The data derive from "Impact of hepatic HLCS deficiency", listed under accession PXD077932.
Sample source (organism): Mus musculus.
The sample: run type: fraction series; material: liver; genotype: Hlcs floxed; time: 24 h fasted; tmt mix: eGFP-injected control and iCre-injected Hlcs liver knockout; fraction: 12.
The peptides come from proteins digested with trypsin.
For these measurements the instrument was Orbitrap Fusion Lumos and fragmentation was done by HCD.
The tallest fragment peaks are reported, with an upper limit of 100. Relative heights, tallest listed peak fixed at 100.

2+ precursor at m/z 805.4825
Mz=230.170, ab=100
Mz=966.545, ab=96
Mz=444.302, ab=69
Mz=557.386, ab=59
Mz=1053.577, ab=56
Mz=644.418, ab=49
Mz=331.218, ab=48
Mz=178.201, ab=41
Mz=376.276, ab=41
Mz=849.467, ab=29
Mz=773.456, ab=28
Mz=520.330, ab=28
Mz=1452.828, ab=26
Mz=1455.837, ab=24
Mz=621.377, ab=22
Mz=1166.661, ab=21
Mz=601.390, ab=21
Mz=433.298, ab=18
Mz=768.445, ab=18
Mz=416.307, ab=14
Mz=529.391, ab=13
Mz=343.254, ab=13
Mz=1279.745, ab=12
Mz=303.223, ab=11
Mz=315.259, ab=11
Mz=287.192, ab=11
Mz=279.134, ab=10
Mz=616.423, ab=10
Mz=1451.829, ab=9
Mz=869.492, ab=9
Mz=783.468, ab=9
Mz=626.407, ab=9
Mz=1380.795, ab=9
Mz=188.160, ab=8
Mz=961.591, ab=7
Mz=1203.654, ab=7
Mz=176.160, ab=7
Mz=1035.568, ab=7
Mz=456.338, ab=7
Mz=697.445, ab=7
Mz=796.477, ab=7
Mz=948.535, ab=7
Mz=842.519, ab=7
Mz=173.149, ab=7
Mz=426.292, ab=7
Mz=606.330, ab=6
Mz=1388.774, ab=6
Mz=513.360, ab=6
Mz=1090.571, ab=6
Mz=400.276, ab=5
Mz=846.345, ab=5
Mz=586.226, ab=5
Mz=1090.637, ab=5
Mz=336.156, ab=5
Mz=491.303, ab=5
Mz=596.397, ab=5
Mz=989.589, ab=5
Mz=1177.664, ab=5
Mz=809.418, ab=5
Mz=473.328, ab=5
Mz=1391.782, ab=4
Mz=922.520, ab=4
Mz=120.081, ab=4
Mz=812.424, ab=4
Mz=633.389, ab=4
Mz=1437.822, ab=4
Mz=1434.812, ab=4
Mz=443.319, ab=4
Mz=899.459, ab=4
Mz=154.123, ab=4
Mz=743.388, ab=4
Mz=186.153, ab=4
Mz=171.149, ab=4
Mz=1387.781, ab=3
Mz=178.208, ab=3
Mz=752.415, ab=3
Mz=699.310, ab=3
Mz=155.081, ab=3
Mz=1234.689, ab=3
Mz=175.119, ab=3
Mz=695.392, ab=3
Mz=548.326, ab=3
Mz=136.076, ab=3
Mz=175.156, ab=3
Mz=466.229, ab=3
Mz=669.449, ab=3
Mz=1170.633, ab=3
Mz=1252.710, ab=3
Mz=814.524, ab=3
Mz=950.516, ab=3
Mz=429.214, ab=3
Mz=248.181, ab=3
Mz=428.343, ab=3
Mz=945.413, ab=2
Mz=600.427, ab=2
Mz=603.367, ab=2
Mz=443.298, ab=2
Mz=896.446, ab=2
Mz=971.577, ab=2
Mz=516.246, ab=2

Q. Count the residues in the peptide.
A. 11 residues in total.

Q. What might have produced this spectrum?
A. [+229.1629]-TLLSPTFTSGK[+229.1629] (confidence 0.99)

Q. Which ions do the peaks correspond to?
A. F immonium (120.08), tag ion (230.17), a1 (303.22), b1 (331.22), int(FTS) (336.16), y1 (376.28), a2 (416.31), b2-H2O (426.29), y2 (433.30), b2 (444.30), y3 (520.33), a3 (529.39), b3 (557.39), y4-H2O (603.37), a4 (616.42), y4 (621.38), b4-H2O (626.41), b4 (644.42), y5 (768.45), precursor-H2O++ (796.48), a6 (814.52), b6 (842.52), y6 (869.49), y7-H2O (948.54), a7 (961.59), y7 (966.55), b7-H2O (971.58), b7 (989.59), y8-H2O (1035.57), y8 (1053.58), b8 (1090.64), y9 (1166.66), b9 (1177.66), b10 (1234.69), y10 (1279.75)

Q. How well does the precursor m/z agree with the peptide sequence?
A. Calculated m/z 805.4819 implies an error of +0.7 ppm.

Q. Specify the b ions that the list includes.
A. b1, b2, b3, b4, b6, b7, b8, b9 and b10.

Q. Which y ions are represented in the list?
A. y1, y2, y3, y4, y5, y6, y7, y8, y9 and y10.

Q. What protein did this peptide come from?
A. Cytochrome P450 3A25 (Cyp3a25, O09158), residues 131 to 141; it is shared, with other genes numbering 1.